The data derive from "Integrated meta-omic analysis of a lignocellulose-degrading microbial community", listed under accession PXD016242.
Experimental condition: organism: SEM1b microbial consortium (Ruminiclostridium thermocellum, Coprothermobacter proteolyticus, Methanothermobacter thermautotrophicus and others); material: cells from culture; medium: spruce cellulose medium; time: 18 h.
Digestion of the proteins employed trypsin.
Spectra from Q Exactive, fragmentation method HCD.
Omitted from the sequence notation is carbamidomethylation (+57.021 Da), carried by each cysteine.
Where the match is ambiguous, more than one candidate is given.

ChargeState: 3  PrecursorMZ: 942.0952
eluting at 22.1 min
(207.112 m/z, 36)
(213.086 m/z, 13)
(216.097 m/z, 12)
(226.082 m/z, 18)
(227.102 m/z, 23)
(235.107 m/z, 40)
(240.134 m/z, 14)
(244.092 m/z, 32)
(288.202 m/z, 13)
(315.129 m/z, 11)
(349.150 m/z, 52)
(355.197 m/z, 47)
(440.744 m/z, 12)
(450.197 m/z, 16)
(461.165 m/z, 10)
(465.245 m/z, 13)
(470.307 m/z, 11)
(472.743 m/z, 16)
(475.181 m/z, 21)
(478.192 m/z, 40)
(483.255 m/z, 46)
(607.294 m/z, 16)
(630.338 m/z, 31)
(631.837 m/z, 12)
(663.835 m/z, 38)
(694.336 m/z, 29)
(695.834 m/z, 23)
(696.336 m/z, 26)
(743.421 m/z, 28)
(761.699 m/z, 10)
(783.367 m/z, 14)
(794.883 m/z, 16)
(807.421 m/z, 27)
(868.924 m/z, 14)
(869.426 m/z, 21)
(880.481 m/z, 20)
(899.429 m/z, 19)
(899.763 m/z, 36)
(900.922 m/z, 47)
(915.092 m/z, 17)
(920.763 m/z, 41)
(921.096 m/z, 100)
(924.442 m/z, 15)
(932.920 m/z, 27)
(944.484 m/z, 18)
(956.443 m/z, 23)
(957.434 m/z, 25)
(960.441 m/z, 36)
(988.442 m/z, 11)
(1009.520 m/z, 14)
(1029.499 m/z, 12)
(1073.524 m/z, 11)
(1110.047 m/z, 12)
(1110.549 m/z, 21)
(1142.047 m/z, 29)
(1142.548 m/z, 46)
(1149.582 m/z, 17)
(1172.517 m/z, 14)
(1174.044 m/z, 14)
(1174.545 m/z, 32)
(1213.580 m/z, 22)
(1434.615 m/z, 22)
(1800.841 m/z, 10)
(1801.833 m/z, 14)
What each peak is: 288.202 -> y2+ +LR, 694.336 -> y5+ +CM(ox)V, 807.421 -> y6+ +L, 944.484 -> y7+ +H, 472.743 -> y7++, 1073.524 -> y8+ +E, 695.834 -> y11++ +LGM(ox), 932.920 -> y15++, 1174.044 -> y19++, 235.107 -> b2+ +YA, 349.150 -> b3+ +N, 478.192 -> b4+ +E, 960.441 -> b8+, 1172.517 -> b10+ +PD, 1434.615 -> b12+ +FD, 470.307 -> y4-CH4SO+, 630.338 -> y5-CH4SO+, 743.421 -> y6-CH4SO+, 880.481 -> y7-CH4SO+, 440.744 -> y7-CH4SO++, 1009.520 -> y8-CH4SO+, 1213.580 -> y10-CH4SO+, 663.835 -> y11-CH4SO++, 1800.841 -> y15-CH4SO+, 900.922 -> y15-CH4SO++, 988.442 -> y16-NH3++, 1142.047 -> y19-CH4SO++, 461.165 -> b4-NH3+, 207.112 -> a2+, 450.197 -> a4+, 920.763 -> parent-CH4SO+++, 315.129 -> int(ANE), 355.197 -> int(PEK), 475.181 -> int(PDFD), 483.255 -> int(PEKQ), 696.336 -> y11++ isotope, 921.096 -> parent-CH4SO+++ isotope, 1142.548 -> y19-CH4SO++ isotope, 1174.545 -> y19++ isotope, 1801.833 -> y15-CH4SO+ isotope
Interpretation: YANEPEKQPDFDLGM(ox)EHLCM(ox)VLR
Posterior probability: 0.99
Mods: oxidation on M15 and oxidation on M20
Formula: C121H186N32O40S3
Monoisotopic mass: 2823.2666 Da
Share of listed intensity explained: 72%
Bond coverage: 11 of 22
Source protein: Dihydroorotase (COPRO5265_0356, B5Y7H5)
Taxon: Coprothermobacter proteolyticus
Neutral mass: 2823.264 Da
Order not shown by the fragments: Y1-A2, P5-Q8, P9-D10, F11-D12, L13-M15, C19-V21, L22-R23